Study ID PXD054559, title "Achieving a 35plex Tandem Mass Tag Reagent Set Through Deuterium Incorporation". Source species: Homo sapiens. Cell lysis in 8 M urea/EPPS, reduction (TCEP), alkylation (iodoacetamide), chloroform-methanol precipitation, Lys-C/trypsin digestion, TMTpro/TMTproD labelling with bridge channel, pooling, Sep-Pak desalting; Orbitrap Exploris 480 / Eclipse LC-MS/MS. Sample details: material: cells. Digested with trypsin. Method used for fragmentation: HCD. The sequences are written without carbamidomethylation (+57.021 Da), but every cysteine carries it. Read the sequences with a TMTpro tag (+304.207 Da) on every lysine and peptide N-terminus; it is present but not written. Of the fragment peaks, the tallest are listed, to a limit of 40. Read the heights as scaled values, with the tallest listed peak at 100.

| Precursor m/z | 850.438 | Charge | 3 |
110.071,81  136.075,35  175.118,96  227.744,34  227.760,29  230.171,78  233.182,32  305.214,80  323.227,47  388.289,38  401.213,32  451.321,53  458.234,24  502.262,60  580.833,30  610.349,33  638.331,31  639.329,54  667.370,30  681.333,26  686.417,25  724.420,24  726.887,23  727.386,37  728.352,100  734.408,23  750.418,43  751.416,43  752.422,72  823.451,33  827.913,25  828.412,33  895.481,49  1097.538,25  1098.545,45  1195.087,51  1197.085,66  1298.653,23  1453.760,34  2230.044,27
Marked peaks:
136.08	imm Y
175.12	y1
305.21	intact tag
401.21	y3
502.26	y4
580.83	y7++
610.35	b3
667.37	b4
726.89	y9++
727.39	y9++ 13C
728.35	y6
827.91	y11++
828.41	y11++ 13C
895.48	b6
1097.54	b8
Top hit: GFTGIDSDYEKPETPER [0.99]
PTMs: only the fixed ones
Formula: C100[13C]14H175N23[15N]4O38
Theoretical neutral mass: 2548.2942 Da
Bond coverage: 9 of 16
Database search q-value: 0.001
Protein match: Bifunctional 3'-phosphoadenosine 5'-phosphosulfate synthase 2 (PAPSS2, O95340)
Organism: Homo sapiens
Measured neutral mass: 2548.292 Da
Order not shown by the fragments: G1-T3, I5-D6, S7-D8, Y9-E10, P12-E13, P15-E16